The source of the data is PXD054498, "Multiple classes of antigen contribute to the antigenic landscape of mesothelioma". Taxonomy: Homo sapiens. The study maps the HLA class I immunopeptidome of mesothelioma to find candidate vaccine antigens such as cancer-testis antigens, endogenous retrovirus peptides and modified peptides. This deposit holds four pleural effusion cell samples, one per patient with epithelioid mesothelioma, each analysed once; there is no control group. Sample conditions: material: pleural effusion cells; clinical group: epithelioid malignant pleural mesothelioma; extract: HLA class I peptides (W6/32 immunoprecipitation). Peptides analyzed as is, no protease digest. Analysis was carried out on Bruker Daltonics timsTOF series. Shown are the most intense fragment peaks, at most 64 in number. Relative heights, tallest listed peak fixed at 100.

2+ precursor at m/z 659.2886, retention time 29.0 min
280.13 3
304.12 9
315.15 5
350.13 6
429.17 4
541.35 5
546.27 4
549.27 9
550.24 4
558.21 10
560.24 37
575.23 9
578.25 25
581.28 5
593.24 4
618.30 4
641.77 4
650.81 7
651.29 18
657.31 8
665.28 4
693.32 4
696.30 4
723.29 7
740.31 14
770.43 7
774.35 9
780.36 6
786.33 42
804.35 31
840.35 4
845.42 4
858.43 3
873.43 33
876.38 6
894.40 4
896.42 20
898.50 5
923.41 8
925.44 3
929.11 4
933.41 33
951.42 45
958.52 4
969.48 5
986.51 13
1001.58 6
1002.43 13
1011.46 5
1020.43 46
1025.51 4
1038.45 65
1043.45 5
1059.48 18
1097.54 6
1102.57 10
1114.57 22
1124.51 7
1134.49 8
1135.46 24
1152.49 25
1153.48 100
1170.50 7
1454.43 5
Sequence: EEYRPEFSNF
Confidence: 0.99
Other possibilities: n/a
Elemental formula: C60H80N14O20
Theoretical neutral mass: 1316.5673 Da
Precursor error: -3.6 ppm
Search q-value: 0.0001
Order taken from the database: P5-E6
Labelled peaks: 280.13 [y2 +NF], 740.31 [y6], 896.42 [y7 +R], 1059.48 [y8 +Y], 578.25 [b4], 804.35 [b6 +PE], 951.42 [b7 +F], 1038.45 [b8 +S], 1152.49 [b9 +N], 350.13 [y3-NH3], 723.29 [y6-NH3], 1170.50 [y9-H2O], 560.24 [b4-H2O], 657.31 [b5-H2O], 786.33 [b6-H2O], 933.41 [b7-H2O], 1020.43 [b8-H2O], 1134.49 [b9-H2O], 1135.46 [b9-NH3], 923.41 [a7]